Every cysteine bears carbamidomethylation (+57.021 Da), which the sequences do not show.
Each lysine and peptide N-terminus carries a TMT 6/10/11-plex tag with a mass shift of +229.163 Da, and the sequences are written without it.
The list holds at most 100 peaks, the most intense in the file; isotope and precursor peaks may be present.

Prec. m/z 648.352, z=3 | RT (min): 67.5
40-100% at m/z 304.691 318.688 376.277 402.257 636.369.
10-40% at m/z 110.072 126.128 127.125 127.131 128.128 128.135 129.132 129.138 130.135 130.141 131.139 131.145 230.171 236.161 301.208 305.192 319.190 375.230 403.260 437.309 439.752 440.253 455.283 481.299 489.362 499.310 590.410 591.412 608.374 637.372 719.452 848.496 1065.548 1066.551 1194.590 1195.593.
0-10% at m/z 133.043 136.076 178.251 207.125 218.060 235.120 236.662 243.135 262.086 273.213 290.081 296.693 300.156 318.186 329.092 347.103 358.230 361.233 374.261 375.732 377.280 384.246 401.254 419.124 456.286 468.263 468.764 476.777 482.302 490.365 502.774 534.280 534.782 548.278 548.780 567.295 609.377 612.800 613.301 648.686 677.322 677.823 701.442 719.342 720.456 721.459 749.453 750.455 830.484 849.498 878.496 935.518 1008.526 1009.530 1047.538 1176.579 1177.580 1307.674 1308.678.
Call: ATPHIEGCEETIK - 0.99
Mods: only the fixed ones
Elemental formula: C78[13C]8H141N19[15N]2O27S
Intensity explained: 85%
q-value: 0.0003
Protein match: DNA polymerase III PolC-type (polC, B8FYI4)
Position in protein: 818-830
Species: Desulfitobacterium hafniense
Measured neutral mass: 1942.034 Da
Order taken from the database: none
Explained peaks:
318.688  b4++
402.257  b2
636.369  b4
376.277  y1
590.410  y3
110.072  imm(H)
319.190  b4++ isotope
1065.548  y7
489.362  y2
230.171  whole tag
719.452  y4
1194.590  y8
608.374  a4
127.125  reporter
129.138  reporter
637.372  b4 isotope
1066.551  y7 isotope
131.145  reporter
1195.593  y8 isotope
129.132  reporter
439.752  b6++
130.141  reporter
848.496  y5
481.299  b3-H2O
128.128  reporter
131.139  reporter
375.230  b5++
130.135  reporter
127.131  reporter
128.135  reporter
126.128  reporter
591.412  y3 isotope
499.310  b3
403.260  b2 isotope
301.208  b1
440.253  b6++ isotope
468.263  b7++
720.456  y4 isotope
384.246  b2-H2O
1008.526  y6
1176.579  y8-H2O
749.453  b5
849.498  y5 isotope
1177.580  y8-H2O isotope
329.092  int. EGC-H2O
377.280  y1 isotope
830.484  y5-H2O
468.764  b7++ isotope
701.442  y4-H2O
721.459  a5
235.120  int. PH
677.322  b10++
347.103  int. EGC
612.800  b9++
133.043  imm(C(cam))
290.081  int. CE
878.496  b6
490.365  y2 isotope
273.213  a1
1009.530  y6 isotope
609.377  a4 isotope
243.135  int. IE
218.060  int. GC
548.278  b8++
1307.674  y9
375.732  b5++ isotope
207.125  int. PH-CO
613.301  b9++ isotope
1308.678  y9 isotope
374.261  a2
935.518  b7
1047.538  y7-H2O
548.780  b8++ isotope
750.455  b5 isotope
677.823  b10++ isotope
300.156  int. IEG
419.124  int. CEE
482.302  b3-H2O isotope
262.086  int. CE-CO

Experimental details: Material from Desulfitobacterium hafniense DCB-2 was analysed. The sample: strain: DCB-2; material: cells; extract: OFF-Gel peptide fraction; fraction: 03. Digestion was done with trypsin. How were the spectra acquired? On Orbitrap Fusion Lumos, using HCD.